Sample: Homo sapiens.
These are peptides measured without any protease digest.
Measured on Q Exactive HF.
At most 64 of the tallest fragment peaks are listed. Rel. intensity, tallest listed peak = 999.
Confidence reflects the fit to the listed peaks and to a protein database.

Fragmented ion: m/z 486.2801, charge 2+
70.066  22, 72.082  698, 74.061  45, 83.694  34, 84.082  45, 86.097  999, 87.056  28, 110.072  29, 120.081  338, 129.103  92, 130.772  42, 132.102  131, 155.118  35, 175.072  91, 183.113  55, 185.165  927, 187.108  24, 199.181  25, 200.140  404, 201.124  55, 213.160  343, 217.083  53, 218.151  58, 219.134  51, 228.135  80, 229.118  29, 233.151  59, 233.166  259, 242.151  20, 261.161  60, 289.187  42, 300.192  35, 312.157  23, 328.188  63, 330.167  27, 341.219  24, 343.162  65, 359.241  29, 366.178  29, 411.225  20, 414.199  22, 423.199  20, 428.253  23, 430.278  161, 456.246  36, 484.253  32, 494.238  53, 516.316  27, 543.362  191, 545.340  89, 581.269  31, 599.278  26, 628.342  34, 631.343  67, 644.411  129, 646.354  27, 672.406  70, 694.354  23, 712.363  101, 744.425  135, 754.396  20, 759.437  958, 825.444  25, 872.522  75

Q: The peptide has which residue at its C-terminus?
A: Alanine (A)

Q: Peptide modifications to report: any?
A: No, nothing to report.

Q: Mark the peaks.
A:
  218.151 y2
  289.187 y3
  516.316 y5
  631.343 y6
  744.425 y7
  228.135 b2
  341.219 b3
  456.246 b4
  201.124 y2-NH3
  87.056 a1
  200.140 a2
  428.253 a4
  343.162 int LDN
  414.199 int DNIA
  84.082 K-NH3 immonium
  86.097 L/I immonium

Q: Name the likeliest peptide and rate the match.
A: NLLDNIAKA (prob. 99%)

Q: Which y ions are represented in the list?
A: y2, y3, y5, y6 and y7.

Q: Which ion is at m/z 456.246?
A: Peak m/z 456.246 -> b4: the first 4 residues (NLLD), charge 1+.